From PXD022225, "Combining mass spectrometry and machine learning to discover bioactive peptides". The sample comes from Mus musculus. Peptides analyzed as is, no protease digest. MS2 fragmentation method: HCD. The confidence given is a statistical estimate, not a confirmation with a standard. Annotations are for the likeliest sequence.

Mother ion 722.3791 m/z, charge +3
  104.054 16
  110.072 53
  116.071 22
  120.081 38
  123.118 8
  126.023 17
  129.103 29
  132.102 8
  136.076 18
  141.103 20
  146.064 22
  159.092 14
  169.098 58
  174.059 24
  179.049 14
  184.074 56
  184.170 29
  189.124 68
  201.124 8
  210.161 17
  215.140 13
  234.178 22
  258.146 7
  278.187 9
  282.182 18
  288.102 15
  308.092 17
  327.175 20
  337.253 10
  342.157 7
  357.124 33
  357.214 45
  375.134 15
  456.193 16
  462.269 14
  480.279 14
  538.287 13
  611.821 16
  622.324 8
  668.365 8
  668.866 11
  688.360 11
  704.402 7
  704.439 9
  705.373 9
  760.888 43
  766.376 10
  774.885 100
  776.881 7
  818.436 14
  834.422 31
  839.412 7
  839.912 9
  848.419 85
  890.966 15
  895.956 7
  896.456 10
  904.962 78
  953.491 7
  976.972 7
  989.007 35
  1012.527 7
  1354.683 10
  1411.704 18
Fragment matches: {"y(2) +LG": 189.124, "y(4) +PA": 357.214, "b(1) +[Acetyl]-M": 174.059, "b(2) +N": 288.102, "b(3) +S": 375.134, "b(9)": 1012.527, "b(12) +LND": 1354.683, "b(13) +G": 1411.704, "b(14)^2 +H": 774.885, "b(15)^2 +F": 848.419, "b(16)^2 +I": 904.962, "b(17)^2 +P": 953.491, "b(18)^2 +A": 989.007, "b(3)-H2O": 357.124, "b(4)-H2O": 456.193, "b(11)-NH3^2": 611.821, "b(14)-NH3^2": 766.376, "b(15)-H2O^2": 839.412, "b(15)-NH3^2": 839.912, "b(16)-H2O^2": 895.956, "b(16)-NH3^2": 896.456, "a(1)": 146.064, "internal-PA-CO": 141.103, "internal-PA": 169.098, "internal-IPA": 282.182, "internal-GHF": 342.157, "imm. M": 104.054, "imm. H": 110.072, "imm. F": 120.081}
Best match: [Acetyl]-MNSVSPRVVLNDGHFIPALG, probability 99%
PTMs: acetylation on the N-terminus | Molecular formula: C96H153N27O28S | Calculated monoisotopic mass: 2164.1099 Da | Intensity explained: 60% | Cleavages seen: 11 of 19 | Source protein: 3-alpha-hydroxysteroid dehydrogenase type 1 (Akr1c14, Q91WT7) | Position in protein: 1-20 | Taxon: Mus musculus | Precursor neutral mass: 2164.115 Da | Stretches of unproven order: V4-V9, L10-D12, L19-G20